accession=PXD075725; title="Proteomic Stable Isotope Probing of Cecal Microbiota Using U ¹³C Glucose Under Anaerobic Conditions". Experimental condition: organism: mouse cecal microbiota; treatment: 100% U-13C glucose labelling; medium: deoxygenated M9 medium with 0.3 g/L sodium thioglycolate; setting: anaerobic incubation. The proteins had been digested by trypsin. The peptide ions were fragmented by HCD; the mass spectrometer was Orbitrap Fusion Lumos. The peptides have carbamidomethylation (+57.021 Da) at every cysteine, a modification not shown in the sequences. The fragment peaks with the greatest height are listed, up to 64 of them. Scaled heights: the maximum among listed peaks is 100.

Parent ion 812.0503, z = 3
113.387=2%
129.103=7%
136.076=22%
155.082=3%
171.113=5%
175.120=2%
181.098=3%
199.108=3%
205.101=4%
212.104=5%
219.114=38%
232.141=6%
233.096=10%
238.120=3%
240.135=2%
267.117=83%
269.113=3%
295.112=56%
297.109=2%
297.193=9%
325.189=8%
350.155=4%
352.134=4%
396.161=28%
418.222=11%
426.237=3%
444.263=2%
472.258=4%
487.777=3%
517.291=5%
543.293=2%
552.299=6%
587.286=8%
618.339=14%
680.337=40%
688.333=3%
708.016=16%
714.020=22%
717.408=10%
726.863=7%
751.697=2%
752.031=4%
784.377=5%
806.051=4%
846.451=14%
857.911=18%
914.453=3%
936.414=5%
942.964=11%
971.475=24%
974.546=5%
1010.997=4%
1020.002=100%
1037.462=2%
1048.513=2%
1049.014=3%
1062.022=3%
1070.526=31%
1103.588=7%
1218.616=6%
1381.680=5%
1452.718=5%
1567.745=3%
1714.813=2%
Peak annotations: 175.12: y1; 232.14: y2; 418.22: y3; 517.29: y4; 618.34: y5; 717.41: y6; 846.45: y7; 974.55: y8; 487.78: y8++; 1103.59: y9; 552.30: y9++; 1218.62: y10; 1381.68: y11; 1452.72: y12; 726.86: y12++; 1567.75: y13; 784.38: y13++; 1714.81: y14; 857.91: y14++; 914.45: y15++; 942.96: y16++; 971.48: y17++; 1020.00: y18++; 680.34: y18+++; 1070.53: y19++; 714.02: y19+++; 295.11: b2; 396.16: b3; 543.29: y9-H2O++; 1011.00: y18-H2O++; 1062.02: y19-NH3++; 267.12: a2; 806.05: p-H2O+++; 155.08: PG internal; 171.11: GI internal; 181.10: TP-H2O internal; 199.11: TP internal; 205.10: MT-CO internal; 212.10: PGG internal; 233.10: MT internal; 325.19: PGGI internal; 472.26: PGGIF internal; 587.29: PGGIFD internal; 136.08: imm Y
Rank 1: YMTPGGIFDAYDEKEVTVWGR (prob. 99%)
Modified residues: none | Monoisotopic mass: 2433.1311 Da | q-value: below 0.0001 | Measured neutral mass: 2433.129 Da | Order not shown by the fragments: Y1-M2